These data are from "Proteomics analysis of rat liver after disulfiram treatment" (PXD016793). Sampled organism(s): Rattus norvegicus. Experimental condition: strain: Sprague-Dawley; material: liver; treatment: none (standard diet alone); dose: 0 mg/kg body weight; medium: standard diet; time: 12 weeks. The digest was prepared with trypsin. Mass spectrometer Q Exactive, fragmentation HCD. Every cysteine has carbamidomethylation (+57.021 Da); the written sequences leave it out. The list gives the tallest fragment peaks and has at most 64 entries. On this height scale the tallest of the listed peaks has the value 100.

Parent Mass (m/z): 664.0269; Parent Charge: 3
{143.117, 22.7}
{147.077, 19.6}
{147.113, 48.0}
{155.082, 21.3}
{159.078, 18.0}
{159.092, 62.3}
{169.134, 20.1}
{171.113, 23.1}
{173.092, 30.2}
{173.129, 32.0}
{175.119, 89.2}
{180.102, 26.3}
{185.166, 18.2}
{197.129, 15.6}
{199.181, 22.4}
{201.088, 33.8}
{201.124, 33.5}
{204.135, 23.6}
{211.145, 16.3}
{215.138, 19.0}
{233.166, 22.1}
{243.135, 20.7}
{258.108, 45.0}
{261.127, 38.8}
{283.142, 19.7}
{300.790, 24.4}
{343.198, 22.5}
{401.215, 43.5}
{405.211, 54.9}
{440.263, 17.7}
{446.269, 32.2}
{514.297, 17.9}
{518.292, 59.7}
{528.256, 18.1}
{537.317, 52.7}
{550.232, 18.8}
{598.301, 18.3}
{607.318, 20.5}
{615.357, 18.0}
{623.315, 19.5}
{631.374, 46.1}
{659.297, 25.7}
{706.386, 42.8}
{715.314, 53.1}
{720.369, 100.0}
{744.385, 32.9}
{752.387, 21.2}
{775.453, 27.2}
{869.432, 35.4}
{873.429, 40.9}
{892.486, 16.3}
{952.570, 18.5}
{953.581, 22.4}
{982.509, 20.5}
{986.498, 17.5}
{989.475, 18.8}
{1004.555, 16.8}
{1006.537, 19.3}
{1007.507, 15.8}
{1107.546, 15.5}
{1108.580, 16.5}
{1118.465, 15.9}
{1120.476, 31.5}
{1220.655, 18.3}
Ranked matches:
1. AEGLQTAVLTNNFLLSNGK	0.99
PTMs: none | Elemental formula: C87H144N24O29 | Calculated mass: 1989.0531 Da | Backbone bonds with an ion: 10 of 18 | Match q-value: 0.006 | Order not shown by the fragments: A1-E2, L4-V8, L9-T10, N12-F13, S16-N17
Peak assignments: 147.113 = y_1; 204.135 = y_2; 405.211 = y_4; 518.292 = y_5; 631.374 = y_6; 892.486 = y_8; 1006.537 = y_9; 1220.655 = y_11; 201.088 = b_2; 258.108 = b_3; 752.387 = b_8-H2O; 173.092 = a_2; 343.198 = int. LQT